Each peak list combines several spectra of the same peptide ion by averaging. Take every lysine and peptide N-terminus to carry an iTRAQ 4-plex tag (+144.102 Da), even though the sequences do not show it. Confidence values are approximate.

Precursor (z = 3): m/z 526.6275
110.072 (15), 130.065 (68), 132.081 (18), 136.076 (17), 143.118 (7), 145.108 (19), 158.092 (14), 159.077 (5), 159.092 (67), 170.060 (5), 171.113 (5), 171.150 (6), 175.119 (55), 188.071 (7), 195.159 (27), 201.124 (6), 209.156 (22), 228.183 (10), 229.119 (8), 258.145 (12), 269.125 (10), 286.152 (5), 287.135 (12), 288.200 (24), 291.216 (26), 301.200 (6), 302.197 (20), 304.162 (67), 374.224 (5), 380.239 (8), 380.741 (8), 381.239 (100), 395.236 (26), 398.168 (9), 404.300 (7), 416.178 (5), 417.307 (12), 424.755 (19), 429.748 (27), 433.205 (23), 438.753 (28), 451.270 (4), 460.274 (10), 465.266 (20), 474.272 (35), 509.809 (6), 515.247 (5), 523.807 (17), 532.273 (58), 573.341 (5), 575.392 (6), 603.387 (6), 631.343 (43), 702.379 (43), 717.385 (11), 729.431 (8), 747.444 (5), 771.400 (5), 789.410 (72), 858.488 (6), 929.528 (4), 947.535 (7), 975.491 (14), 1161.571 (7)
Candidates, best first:
1. KWWSAVVEER, very high
Modified residues: only the fixed ones; Share of listed intensity explained: 64%; Cleavages seen: 9 of 9; Order not shown by the fragments: none
Identified fragments: 143.118 is int AV-CO | 145.108 is intact tag | 158.092 is y1-NH3 | 159.077 is int SA | 159.092 is imm(W) | 171.113 is int AV | 175.119 is y1 | 201.124 is int VE-CO | 209.156 is b1++ | 229.119 is int VE | 258.145 is int SAV | 286.152 is y2-H2O | 287.135 is y2-NH3 | 302.197 is b2++ | 304.162 is y2 | 395.236 is b3++ | 416.178 is y3-NH3 | 417.307 is b1 | 429.748 is b4-H2O++ | 433.205 is y3 | 438.753 is b4++ | 465.266 is b5-H2O++ | 474.272 is b5++ | 515.247 is y4-NH3 | 523.807 is b6++ | 532.273 is y4 | 573.341 is b7++ | 575.392 is a2 | 603.387 is b2 | 631.343 is y5 | 702.379 is y6 | 771.400 is y7-H2O | 789.410 is y7 | 858.488 is b4-H2O | 929.528 is b5-H2O | 947.535 is b5 | 975.491 is y8 | 1161.571 is y9

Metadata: Sample organism: Plasmodium falciparum. Precursors were fragmented using HCD.